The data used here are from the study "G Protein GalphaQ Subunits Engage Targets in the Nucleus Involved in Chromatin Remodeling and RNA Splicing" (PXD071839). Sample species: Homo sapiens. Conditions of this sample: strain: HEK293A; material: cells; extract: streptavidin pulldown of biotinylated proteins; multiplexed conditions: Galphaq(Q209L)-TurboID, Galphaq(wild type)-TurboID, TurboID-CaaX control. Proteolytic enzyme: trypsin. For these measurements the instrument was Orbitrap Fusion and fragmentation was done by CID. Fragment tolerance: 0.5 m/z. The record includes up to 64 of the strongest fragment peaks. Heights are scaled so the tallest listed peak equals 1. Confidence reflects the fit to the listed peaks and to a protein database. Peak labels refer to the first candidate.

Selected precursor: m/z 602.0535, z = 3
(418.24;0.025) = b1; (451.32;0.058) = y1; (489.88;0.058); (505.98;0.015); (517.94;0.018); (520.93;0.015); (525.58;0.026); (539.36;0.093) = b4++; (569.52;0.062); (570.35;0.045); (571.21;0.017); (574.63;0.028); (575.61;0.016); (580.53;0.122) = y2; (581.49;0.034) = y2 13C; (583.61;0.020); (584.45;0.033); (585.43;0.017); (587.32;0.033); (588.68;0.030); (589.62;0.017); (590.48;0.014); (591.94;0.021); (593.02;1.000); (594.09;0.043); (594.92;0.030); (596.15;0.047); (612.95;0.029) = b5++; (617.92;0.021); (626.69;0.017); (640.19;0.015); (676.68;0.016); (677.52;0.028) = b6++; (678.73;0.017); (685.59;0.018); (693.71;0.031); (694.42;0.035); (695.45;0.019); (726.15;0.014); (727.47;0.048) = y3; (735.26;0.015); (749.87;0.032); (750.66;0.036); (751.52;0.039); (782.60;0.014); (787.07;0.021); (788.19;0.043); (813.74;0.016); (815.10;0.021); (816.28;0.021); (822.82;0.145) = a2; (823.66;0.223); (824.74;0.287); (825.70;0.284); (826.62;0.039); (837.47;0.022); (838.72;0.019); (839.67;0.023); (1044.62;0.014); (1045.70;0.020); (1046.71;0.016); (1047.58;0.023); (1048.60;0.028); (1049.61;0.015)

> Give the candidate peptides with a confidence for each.
1) [+304.2071]-IK[+304.2071]QVFEK[+304.2071] (prob. 95%)

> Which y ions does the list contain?
y1, y2 and y3.

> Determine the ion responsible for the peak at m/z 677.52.
It is b6++ at m/z 677.52: the first 6 residues (IKQVFE), charge 2+.

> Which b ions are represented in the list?
b1, b4, b5 and b6.